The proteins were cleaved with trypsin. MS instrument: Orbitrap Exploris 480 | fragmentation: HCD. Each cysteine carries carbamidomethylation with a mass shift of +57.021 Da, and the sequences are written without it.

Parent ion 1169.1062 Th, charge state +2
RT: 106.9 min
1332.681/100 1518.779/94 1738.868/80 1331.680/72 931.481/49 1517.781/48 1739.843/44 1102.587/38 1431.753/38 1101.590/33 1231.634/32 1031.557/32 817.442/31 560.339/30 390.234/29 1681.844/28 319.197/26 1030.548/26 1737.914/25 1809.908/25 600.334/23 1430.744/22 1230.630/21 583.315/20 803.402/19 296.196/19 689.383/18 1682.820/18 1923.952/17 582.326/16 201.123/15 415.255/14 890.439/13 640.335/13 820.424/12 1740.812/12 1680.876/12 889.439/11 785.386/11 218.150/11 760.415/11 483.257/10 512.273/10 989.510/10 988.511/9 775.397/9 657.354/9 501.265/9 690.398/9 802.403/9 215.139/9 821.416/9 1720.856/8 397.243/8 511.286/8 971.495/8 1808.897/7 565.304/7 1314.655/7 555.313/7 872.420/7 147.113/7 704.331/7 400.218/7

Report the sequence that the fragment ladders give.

The uncharged mass of the precursor at m/z 1169.1062 (2+) is 2336.198 Da.

y ladder as read from the C-terminus, with water plus a proton (19.018) as the base:
y1 147.113: +128.095 = K
y2 218.150: +71.037 = A
y3 319.197: +101.047 = T
y4 390.234: +71.037 = A
y6 560.339: +170.105 = tentatively A + V, or G + L/I, order unknown
y7 689.383: +129.044 = E
y8 760.415: +71.032 = A
y9 817.442: +57.027 = G
y10 931.481: +114.039 = N
y11 1030.548: +99.067 = V
y12 1101.590: +71.042 = A
y13 1230.630: +129.040 = E
y14 1331.680: +101.050 = T
y15 1430.744: +99.064 = V
y16 1517.781: +87.037 = S
y? 1808.897: +291.116 = tentatively Q + Y, order unknown
Gap from the last y ion to MH+: 528.31 = an unread stretch

b series (read from the N-terminus; start 1.007, a proton):
b2 201.123: +200.116 = tentatively L/I + S, or T + V, order unknown
b4 415.255: +214.132 = tentatively L/I + T, order unknown
b6 600.334: +185.079 = tentatively A + N, or G + Q, order unknown
b7 657.354: +57.020 = G
b8 820.424: +163.070 = Y

Joining the ladders at b 415.255 and y 1808.897: 114.06 = N
Joining the ladders at b 600.334 and y 1808.897: 71.02 = A

These steps get as far as <200.116><214.132>NAGYSVTEAVNGAE<170.105>ATAK, leaving the gaps open.

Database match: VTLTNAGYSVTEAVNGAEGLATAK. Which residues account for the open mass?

200.116 Da is VT, whose residues add up to 200.116.
214.132 Da is LT, whose residues add up to 214.132.
170.105 Da is GL, whose residues add up to 170.106.
The peptide's calculated mass is 2336.186 Da.

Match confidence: confident, 99%
Peak annotations:
  147.11 y1
  201.12 b2
  215.14 internal-TL
  218.15 y2
  296.20 b3-H2O
  319.20 y3
  390.23 y4
  397.24 b4-H2O
  400.22 internal-LTNA
  415.26 b4
  511.29 b5-H2O
  512.27 b5-NH3
  560.34 y6
  582.33 b6-H2O
  600.33 b6
  640.34 b7-NH3
  657.35 b7
  689.38 y7
  760.42 y8
  802.40 b8-H2O
  817.44 y9
  820.42 b8
  889.44 b9-H2O
  931.48 y10
  988.51 b10-H2O
  989.51 b10-H2O iso1
  1030.55 y11
  1031.56 y11 iso1
  1101.59 y12
  1102.59 y12 iso1
  1230.63 y13
  1231.63 y13 iso1
  1314.66 y14-NH3
  1331.68 y14
  1332.68 y14 iso1
  1430.74 y15
  1431.75 y15 iso1
  1517.78 y16
  1808.90 y19